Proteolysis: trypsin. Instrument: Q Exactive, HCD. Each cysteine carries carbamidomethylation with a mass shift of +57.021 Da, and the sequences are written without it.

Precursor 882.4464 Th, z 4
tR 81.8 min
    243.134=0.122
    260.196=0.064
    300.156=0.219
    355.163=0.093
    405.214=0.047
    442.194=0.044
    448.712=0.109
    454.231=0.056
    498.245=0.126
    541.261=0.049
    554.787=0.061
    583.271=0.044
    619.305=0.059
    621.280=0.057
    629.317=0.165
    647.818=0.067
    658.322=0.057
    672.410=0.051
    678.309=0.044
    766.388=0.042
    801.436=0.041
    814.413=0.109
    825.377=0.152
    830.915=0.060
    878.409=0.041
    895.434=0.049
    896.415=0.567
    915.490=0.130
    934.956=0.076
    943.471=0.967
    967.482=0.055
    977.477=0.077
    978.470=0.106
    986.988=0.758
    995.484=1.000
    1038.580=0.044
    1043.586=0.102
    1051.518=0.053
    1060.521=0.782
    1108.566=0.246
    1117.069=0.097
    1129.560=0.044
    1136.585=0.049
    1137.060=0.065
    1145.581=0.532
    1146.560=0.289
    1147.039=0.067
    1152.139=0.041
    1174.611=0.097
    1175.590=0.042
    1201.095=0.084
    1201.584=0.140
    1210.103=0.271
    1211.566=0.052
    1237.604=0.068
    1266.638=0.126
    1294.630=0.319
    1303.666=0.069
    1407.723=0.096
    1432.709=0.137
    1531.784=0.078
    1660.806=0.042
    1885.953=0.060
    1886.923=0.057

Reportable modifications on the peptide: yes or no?
No modifications to list.

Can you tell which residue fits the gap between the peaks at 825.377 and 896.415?
Between the peaks lies a gap of 71.038, matching alanine (A), for which the residue mass is 71.037.

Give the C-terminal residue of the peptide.
Lysine (K).

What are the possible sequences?
#1 KFETDGFAVIEGLFSPQEVEEMKNEANNLIK - 90%

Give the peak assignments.
260.20	y2
672.41	y6
801.44	y7
915.49	y8
1043.59	y9
1174.61	y10
1303.67	y11
1432.71	y12
1531.78	y13
766.39	y13(2+)
1660.81	y14
830.92	y14(2+)
1885.95	y16
943.47	y16(2+)
629.32	y16(3+)
986.99	y17(2+)
658.32	y17(3+)
1060.52	y18(2+)
1117.07	y19(2+)
1145.58	y20(2+)
1210.10	y21(2+)
1266.64	y22(2+)
405.21	b3
621.28	b5
678.31	b6
825.38	b7
896.42	b8
448.71	b8(2+)
995.48	b9
498.25	b9(2+)
1108.57	b10
554.79	b10(2+)
1237.60	b11
619.31	b11(2+)
1294.63	b12
647.82	b12(2+)
1407.72	b13
934.96	y16-NH3(2+)
1051.52	y18-H2O(2+)
1137.06	y20-NH3(2+)
1201.10	y21-H2O(2+)
1201.58	y21-NH3(2+)
878.41	b8-H2O
977.48	b9-H2O
978.47	b9-NH3
967.48	a9
243.13	int IE
300.16	int IEG
355.16	int PQE
442.19	int SPQE
454.23	int PQEV
583.27	int PQEVE

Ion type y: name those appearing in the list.
y2, y6, y7, y8, y9, y10, y11, y12, y13, y14, y16, y17, y18, y19, y20, y21 and y22.

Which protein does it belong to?
Phytanoyl-CoA dioxygenase (PSYICH_LOCUS15246, A0A9P0DF52), residues 8 to 38.

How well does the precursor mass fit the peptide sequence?
Theoretical m/z = 882.4407, thus error = +6.4 ppm.

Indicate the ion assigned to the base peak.
m/z 995.484 = b9; the first 9 residues (KFETDGFAV), charge 1+.